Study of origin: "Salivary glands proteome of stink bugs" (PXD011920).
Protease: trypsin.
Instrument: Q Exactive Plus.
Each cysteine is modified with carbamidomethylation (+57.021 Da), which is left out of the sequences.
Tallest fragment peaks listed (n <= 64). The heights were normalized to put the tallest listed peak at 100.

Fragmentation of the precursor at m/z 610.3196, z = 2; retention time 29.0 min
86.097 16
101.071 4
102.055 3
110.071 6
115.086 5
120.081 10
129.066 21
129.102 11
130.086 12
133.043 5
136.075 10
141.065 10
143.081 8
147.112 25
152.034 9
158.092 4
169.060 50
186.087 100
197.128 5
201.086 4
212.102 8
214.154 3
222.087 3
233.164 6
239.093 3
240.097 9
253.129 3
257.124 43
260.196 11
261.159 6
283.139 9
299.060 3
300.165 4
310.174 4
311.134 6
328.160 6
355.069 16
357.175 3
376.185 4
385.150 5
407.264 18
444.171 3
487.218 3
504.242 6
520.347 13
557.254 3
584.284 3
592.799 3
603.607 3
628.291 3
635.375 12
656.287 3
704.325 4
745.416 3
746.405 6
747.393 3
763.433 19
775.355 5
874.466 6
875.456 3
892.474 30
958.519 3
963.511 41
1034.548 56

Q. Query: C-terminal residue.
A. Lysine (K).

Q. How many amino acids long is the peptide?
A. Its length is 11 residues.

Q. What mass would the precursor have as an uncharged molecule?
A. 1218.625 Da, obtained as 2 × (m/z − 1.00728).

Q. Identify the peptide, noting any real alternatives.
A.
  GQAAEQDLFIK: 0.99

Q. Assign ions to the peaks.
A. imm(L/I) (86.097) | imm(Q) (101.071) | imm(E) (102.055) | internal AA-CO (115.086) | imm(F) (120.081) | y1-H2O+ (129.102) | y1-NH3+ (130.086) | internal AA (143.081) | y1+ (147.112) | a2+ (158.092) | b2-NH3+ (169.060) | b2+ (186.087) | internal AE (201.086) | internal LF-CO (233.164) | b3-NH3+ (240.097) | b3+ (257.124) | y2+ (260.196) | internal LF (261.159) | a4+ (300.165) | b4-NH3+ (311.134) | b4+ (328.160) | internal QDL (357.175) | internal DLF (376.185) | y3+ (407.264) | internal AEQD (444.171) | internal QDLF (504.242) | y4+ (520.347) | y5+ (635.375) | y6-H2O+ (745.416) | y6-NH3+ (746.405) | y6+ (763.433) | y7-H2O+ (874.466) | y7-NH3+ (875.456) | y7+ (892.474) | y8+ (963.511) | y9+ (1034.548)

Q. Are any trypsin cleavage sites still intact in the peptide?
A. None.

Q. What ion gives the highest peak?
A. It is b2+ at m/z 186.087: the first 2 residues (GQ), charge 1+.

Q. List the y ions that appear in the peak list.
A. y1, y2, y3, y4, y5, y6, y7, y8 and y9.

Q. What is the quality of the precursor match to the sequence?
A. Calculated m/z: 610.3195; error: +0.2 ppm.